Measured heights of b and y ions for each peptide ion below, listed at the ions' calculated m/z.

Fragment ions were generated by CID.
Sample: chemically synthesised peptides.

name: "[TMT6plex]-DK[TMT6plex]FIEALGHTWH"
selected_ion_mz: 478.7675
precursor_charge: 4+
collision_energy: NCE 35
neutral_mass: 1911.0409
peak_list:
  156.08: 6  # y1
  290.63: 9  # y4^2
  319.15: 10  # y5^2
  342.16: 5  # y2
  345.20: 2  # b1
  351.73: 3  # b2^2
  375.69: 5  # y6^2
  411.21: 14  # y7^2
  425.27: 20  # b3^2
  443.20: 8  # y3
  481.81: 7  # b4^2
  490.62: 4  # b9^3
  524.30: 17  # b10^3
  532.27: 1  # y9^2
  546.33: 80  # b5^2
  580.26: 16  # y4
  581.85: 100  # b6^2
  586.33: 12  # b11^3
  637.28: 19  # y5
  638.39: 20  # b7^2
  666.90: 42  # b8^2
  750.37: 3  # y6
  785.95: 1  # b10^2
  821.41: 2  # y7

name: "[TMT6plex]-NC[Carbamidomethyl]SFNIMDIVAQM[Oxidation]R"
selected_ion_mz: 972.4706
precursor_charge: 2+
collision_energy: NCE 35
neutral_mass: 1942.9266
peak_list:
  733.40: 38  # y6
  852.39: 25  # b5
  1096.51: 12  # b7
  1211.54: 100  # b8
  1324.62: 12  # b9
  1423.69: 25  # b10

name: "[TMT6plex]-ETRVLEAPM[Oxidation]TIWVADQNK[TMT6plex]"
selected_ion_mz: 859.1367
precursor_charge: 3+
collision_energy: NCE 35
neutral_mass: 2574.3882
peak_list:
  376.28: 29  # y1
  402.72: 4  # y5^2
  479.28: 7  # b6^2
  490.32: 18  # y2
  514.80: 7  # b7^2
  545.30: 7  # y7^2
  563.33: 32  # b8^2
  601.84: 14  # y8^2
  618.38: 36  # y3
  636.84: 7  # b9^2
  652.36: 4  # y9^2
  687.37: 21  # b10^2
  715.43: 7  # b4
  733.40: 43  # y4
  743.91: 61  # b11^2
  774.41: 14  # y11^2
  804.44: 86  # y5
  809.93: 11  # y12^2
  828.51: 29  # b5
  874.45: 32  # y13^2
  886.48: 46  # b13^2
  903.51: 32  # y6
  922.00: 25  # b14^2
  930.99: 7  # y14^2
  957.56: 11  # b6
  979.52: 43  # b15^2
  980.52: 21  # y15^2
  1028.59: 18  # b7
  1043.55: 11  # b16^2
  1089.59: 100  # y7
  1100.57: 18  # b17^2
  1109.10: 7  # y17^2
  1202.67: 29  # y8
  1303.72: 4  # y9
  1486.81: 7  # b11
  1547.81: 4  # y11

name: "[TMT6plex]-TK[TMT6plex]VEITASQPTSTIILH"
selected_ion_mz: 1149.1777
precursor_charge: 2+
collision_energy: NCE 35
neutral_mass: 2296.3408
peak_list:
  382.24: 1  # y3
  584.32: 1  # y11^2
  596.38: 1  # y5
  644.90: 2  # b8^2
  683.41: 1  # y6
  688.48: 3  # b2
  708.93: 20  # b9^2
  757.45: 1  # b10^2
  784.46: 1  # y7
  787.54: 3  # b3
  807.98: 12  # b11^2
  851.49: 7  # b12^2
  881.51: 11  # y8
  902.02: 28  # b13^2
  916.59: 10  # b4
  958.56: 42  # b14^2
  984.07: 4  # y16^2
  1009.57: 1  # y9
  1015.10: 100  # b15^2
  1029.67: 10  # b5
  1071.64: 59  # b16^2
  1096.60: 5  # y10
  1130.72: 10  # b6
  1167.64: 1  # y11
  1201.76: 7  # b7
  1268.68: 3  # y12
  1288.79: 7  # b8
  1381.77: 3  # y13
  1416.85: 33  # b9
  1510.81: 1  # y14
  1609.88: 2  # y15
  1614.95: 2  # b11
  1701.98: 2  # b12
  1803.03: 2  # b13
  1916.11: 5  # b14

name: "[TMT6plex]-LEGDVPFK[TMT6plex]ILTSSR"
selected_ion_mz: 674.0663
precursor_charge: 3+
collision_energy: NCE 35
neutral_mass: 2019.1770
peak_list:
  262.15: 1  # y2
  343.25: 8  # b1
  349.18: 2  # y3
  450.23: 4  # y4
  472.30: 11  # b2
  517.33: 3  # y7^2
  529.32: 2  # b3
  563.31: 6  # y5
  590.87: 4  # y8^2
  639.39: 22  # y9^2
  644.35: 94  # b4
  688.93: 100  # y10^2
  729.44: 17  # b9^2
  743.41: 16  # b5
  746.44: 2  # y11^2
  774.95: 25  # y12^2
  785.98: 17  # b10^2
  836.51: 9  # b11^2
  839.47: 21  # y13^2
  840.47: 15  # b6
  880.02: 2  # b12^2
  923.54: 18  # b13^2
  987.53: 1  # b7
  1033.66: 1  # y7
  1180.73: 1  # y8
  1277.78: 3  # y9

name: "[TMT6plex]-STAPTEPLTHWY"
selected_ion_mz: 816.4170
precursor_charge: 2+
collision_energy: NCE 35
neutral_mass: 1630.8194
peak_list:
  317.20: 3  # b1
  368.16: 5  # y2
  418.25: 8  # b2
  489.29: 27  # b3
  505.22: 17  # y3
  572.28: 1  # y9^2
  586.34: 1  # b4
  606.27: 9  # y4
  607.80: 6  # y10^2
  632.84: 79  # b10^2
  687.39: 10  # b5
  719.35: 1  # y5
  725.88: 100  # b11^2
  913.48: 2  # b7
  945.45: 1  # y7
  1026.57: 32  # b8
  1127.61: 46  # b9
  1143.55: 10  # y9
  1214.58: 2  # y10
  1264.67: 11  # b10
  1315.63: 1  # y11

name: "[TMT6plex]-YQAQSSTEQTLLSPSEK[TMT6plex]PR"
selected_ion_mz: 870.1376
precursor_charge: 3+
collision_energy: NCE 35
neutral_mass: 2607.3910
peak_list:
  272.17: 3  # y2
  315.22: 9  # y3^2
  379.74: 2  # y4^2
  393.23: 10  # b1
  471.78: 20  # y6^2
  521.29: 20  # b2
  571.84: 13  # y8^2
  592.33: 17  # b3
  628.38: 11  # y9^2
  629.43: 20  # y3
  678.91: 13  # y10^2
  720.39: 42  # b4
  742.94: 13  # y11^2
  758.47: 9  # y4
  807.42: 45  # b5
  845.50: 12  # y5
  857.98: 6  # y13^2
  894.45: 16  # b6
  901.50: 6  # y14^2
  942.56: 100  # y6
  945.01: 18  # y15^2
  995.50: 19  # b7
  1009.04: 9  # y16^2
  1029.59: 99  # y7
  1108.59: 19  # y18^2
  1124.54: 38  # b8
  1142.67: 55  # y8
  1169.12: 6  # b17^2
  1217.65: 16  # b18^2
  1252.60: 9  # b9
  1255.76: 15  # y9
  1353.65: 10  # b10
  1356.80: 9  # y10
  1466.73: 6  # b11
  1484.86: 3  # y11
  1579.82: 6  # b12
  1613.91: 1  # y12
  1666.85: 4  # b13
  1889.02: 1  # y15
  1979.98: 4  # b16

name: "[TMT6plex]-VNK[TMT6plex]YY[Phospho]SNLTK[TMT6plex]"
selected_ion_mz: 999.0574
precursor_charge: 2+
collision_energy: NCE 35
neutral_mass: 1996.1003
peak_list:
  329.24: 13  # b1
  376.28: 100  # y1
  443.28: 25  # b2
  477.32: 85  # y2
  517.76: 2  # y6^2
  590.41: 37  # y3
  603.82: 4  # b5^2
  647.34: 2  # b6^2
  704.45: 38  # y4
  760.90: 19  # b8^2
  777.92: 44  # y8^2
  791.48: 62  # y5
  800.54: 96  # b3
  811.42: 8  # b9^2
  834.94: 90  # y9^2
  963.60: 92  # b4
  1034.51: 41  # y6
  1197.58: 84  # y7
  1206.63: 31  # b5
  1293.66: 13  # b6
  1407.71: 50  # b7
  1520.79: 70  # b8
  1554.83: 23  # y8
  1621.84: 27  # b9
  1668.88: 48  # y9